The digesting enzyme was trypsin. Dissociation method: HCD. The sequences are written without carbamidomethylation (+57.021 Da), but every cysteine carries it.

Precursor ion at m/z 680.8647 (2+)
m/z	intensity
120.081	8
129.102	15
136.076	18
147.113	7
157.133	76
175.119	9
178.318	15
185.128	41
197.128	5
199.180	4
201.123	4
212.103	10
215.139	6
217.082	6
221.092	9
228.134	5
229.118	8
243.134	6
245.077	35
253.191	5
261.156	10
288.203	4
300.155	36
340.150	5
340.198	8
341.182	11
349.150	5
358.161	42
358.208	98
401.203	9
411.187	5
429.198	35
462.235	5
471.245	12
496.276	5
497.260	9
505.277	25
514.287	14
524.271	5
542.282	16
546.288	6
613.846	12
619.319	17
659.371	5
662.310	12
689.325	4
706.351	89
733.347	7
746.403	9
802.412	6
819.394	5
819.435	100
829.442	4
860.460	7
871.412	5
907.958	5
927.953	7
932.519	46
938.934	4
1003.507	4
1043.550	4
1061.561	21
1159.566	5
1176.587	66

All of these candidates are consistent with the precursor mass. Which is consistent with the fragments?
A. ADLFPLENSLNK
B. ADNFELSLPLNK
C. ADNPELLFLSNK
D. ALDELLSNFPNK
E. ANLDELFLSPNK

Choose D, ALDELLSNFPNK. Matched b and y ion counts: 4 for A, 2 for B, 2 for C, 15 for D and 4 for E.

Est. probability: 0.90
Ions assigned:
120.081 Imm-F
129.102 y1-H2O
147.113 y1
157.133 a2
185.128 b2
201.123 int(LS)
212.103 int(PN)
215.139 int(EL-CO)
217.082 int(DE-CO)
229.118 int(LD)
243.134 int(EL)
245.077 int(DE)
261.156 y2
300.155 b3
340.150 int(LDE-H2O)
340.198 y3-H2O
341.182 y3-NH3
349.150 int(SNF)
358.161 int(LDE)
358.208 y3
401.203 a4
411.187 b4-H2O
429.198 b4
462.235 int(LSNF)
471.245 int(LDEL)
505.277 y4
514.287 a5
524.271 b5-H2O
542.282 b5
619.319 y5
689.325 y6-NH3
706.351 y6
802.412 y7-NH3
819.435 y7
932.519 y8
1003.507 b9
1043.550 y9-H2O
1061.561 y9
1159.566 y10-NH3
1176.587 y10